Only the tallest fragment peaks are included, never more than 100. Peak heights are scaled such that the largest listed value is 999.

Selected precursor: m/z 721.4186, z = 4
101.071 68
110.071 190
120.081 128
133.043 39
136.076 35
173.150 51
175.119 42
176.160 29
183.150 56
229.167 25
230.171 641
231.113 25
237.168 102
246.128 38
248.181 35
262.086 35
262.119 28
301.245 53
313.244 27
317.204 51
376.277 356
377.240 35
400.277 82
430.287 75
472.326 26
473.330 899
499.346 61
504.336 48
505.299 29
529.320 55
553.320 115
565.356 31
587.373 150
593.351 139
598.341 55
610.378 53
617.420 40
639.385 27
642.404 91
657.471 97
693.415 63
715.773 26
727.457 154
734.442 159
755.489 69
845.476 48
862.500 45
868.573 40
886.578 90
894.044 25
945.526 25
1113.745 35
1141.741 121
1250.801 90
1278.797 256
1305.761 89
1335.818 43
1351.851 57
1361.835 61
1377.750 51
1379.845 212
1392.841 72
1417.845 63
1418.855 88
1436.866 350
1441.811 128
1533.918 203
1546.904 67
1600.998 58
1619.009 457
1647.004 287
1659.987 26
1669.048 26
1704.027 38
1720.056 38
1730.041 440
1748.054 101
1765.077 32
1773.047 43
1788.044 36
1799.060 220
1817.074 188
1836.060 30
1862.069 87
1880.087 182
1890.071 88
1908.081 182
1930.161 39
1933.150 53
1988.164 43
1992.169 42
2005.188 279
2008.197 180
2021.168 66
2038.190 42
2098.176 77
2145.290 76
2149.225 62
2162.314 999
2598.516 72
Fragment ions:
y2: 473.330
cleaved tag: 230.171
a12: 1619.009
b13-H2O: 1730.041
y1: 376.277
b10: 1436.866
b12: 1647.004
b8: 1278.797
b9: 1379.845
b11: 1533.918
Imm-H: 110.071
b14: 1908.081
a14: 1880.087
y4: 734.442
b5: 727.457
y3: 587.373
Imm-F: 120.081
b7: 1141.741
y2 2+: 237.168
b13: 1748.054
a8: 1250.801
b10-H2O: 1418.855
b14-H2O: 1890.071
b2: 400.277
Imm-Q: 101.071
b15: 2021.168
b16: 2149.225
b3: 499.346
b9-H2O: 1361.835
a9: 1351.851
a1: 301.245
y5-NH3: 845.476
y5: 862.500
Imm-C(cam): 133.043
a13: 1720.056
a7: 1113.745
internal TC[Carbamidomethyl]: 262.086
internal FN: 262.119
Rank 1: [TMT6plex]-VAVLDGK[TMT6plex]HTGPITC[Carbamidomethyl]LQFNPK[TMT6plex]
P(correct): 99%
Not ruled out: none
PTMs: a TMT 6/10/11-plex tag on the N-terminus, a TMT 6/10/11-plex tag on K7, carbamidomethylation on C14 and a TMT 6/10/11-plex tag on K20 | Matched intensity: 58% | Bond coverage: 16 of 19 | Species: Homo sapiens | Residues the ladder does not order: V1-A2, L4-D5, G6-K7

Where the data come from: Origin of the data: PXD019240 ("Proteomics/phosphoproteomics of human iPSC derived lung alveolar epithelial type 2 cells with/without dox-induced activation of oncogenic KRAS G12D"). Taxon: Homo sapiens. Recorded for this sample: strain: iPSC line with NKX2-1 GFP and SFTPC tdTomato reporters; material: iPSC-derived alveolar epithelial type 2 cells; genotype: doxycycline-inducible KRAS G12D in AAVS1; extract: whole proteome; tmt mix: doxycycline vs vehicle. The digesting enzyme was trypsin. Instrument = Q Exactive HF-X. Where isotope peaks gave a fragment's charge, it was converted to its singly charged m/z.